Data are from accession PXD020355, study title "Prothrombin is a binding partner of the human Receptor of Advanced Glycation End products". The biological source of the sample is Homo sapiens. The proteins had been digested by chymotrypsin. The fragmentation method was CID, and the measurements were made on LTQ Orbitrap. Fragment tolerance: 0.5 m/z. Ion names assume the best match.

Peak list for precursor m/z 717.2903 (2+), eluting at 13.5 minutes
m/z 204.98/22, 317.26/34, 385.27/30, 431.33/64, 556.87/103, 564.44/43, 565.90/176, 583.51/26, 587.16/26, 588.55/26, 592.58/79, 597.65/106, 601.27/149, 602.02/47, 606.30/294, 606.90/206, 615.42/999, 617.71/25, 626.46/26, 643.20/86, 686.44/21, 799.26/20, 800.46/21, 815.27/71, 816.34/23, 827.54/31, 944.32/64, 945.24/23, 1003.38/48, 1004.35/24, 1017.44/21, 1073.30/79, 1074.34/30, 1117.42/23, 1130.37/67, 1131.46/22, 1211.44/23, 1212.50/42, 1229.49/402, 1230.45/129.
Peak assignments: y1 +W at 204.98; y9 at 1003.38; y10 +N at 1117.42; b2 +C(cam)R at 317.26; b5 +NPD at 643.20; b7 +GD at 815.27; b8 +E at 944.32; b9 +E at 1073.30; b10 +G at 1130.37; b10^2 at 565.90; b11 +V at 1229.49; b11^2 at 615.42; y5-H2O at 601.27; b10-H2O^2 at 556.87; b11-H2O at 1211.44; b11-NH3 at 1212.50; b11-H2O^2 at 606.30; b7 isotope at 816.34; b8 isotope at 945.24; y9 isotope at 1004.35; b9 isotope at 1074.34; b10 isotope at 1131.46; b11 isotope at 1230.45
Match: C(cam)RNPDGDEEGVW, 99%
Error: -1.2 ppm
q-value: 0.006
Protein's organism: Homo sapiens
Precursor neutral mass: 1432.566 Da
Order taken from the database: C1-R2, P4-D5, G6-D7